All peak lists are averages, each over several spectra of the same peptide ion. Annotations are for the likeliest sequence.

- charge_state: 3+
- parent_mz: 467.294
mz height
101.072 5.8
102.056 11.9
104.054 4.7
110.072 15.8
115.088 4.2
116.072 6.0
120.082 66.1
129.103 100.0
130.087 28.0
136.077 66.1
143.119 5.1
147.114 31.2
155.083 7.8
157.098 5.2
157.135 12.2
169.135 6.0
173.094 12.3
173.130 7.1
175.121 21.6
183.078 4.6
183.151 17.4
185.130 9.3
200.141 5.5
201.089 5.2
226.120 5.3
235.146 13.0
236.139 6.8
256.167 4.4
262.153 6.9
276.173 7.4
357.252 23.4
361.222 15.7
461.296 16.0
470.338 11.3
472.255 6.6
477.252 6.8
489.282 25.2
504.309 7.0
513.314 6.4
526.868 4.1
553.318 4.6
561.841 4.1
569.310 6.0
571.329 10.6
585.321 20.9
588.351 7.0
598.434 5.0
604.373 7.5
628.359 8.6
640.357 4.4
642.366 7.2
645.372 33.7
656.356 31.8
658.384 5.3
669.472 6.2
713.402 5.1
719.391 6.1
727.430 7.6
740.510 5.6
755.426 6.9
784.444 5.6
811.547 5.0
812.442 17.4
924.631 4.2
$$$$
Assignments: {"102.056": "a1", "120.082": "imm(F)", "129.103": "y1-18", "130.087": "y1-17", "147.114": "y1", "173.094": "a2", "183.078": "b2-18", "201.089": "b2", "256.167": "int. LAA", "357.252": "y3", "461.296": "precursor-18^3+", "470.338": "y4", "513.314": "b10-18^2+", "526.868": "y10^2+", "561.841": "b11-18^2+", "571.329": "b5-18", "598.434": "y5", "642.366": "b6-18", "669.472": "y6", "713.402": "b7-18", "740.510": "y7", "784.444": "b8-18", "811.547": "y8", "924.631": "y9"}
Peptide call: EAFKLAAAKLPIK (near certain)
Modifications: none
Calculated monoisotopic mass: 1398.8599 Da
Bond coverage: 10 of 12

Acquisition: Species sampled: Escherichia coli. Ion dissociation was performed by HCD.